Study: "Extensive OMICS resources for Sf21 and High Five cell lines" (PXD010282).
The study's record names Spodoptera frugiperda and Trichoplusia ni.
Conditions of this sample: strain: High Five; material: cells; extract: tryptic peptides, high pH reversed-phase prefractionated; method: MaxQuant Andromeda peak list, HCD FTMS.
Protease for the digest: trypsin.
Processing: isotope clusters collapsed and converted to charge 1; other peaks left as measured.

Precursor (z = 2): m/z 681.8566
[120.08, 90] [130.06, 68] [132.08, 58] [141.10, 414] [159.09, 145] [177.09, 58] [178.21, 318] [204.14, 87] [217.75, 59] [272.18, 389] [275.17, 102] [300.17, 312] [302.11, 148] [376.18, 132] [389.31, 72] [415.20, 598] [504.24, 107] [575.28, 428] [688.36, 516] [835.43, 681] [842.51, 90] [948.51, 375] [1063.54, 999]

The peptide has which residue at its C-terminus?
K, that is, lysine.

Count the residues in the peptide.
Number of residues: 12.

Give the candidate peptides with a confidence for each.
IWDLFLANDAGK
Assignment confidence: 99%

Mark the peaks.
120.08 imm. F | 159.09 imm. W | 204.14 y2 | 272.18 a2 | 275.17 y3 | 300.17 b2 | 302.11 internal WD | 376.18 internal DLF | 415.20 b3 | 504.24 y5 | 575.28 y6 | 688.36 y7 | 835.43 y8 | 948.51 y9 | 1063.54 y10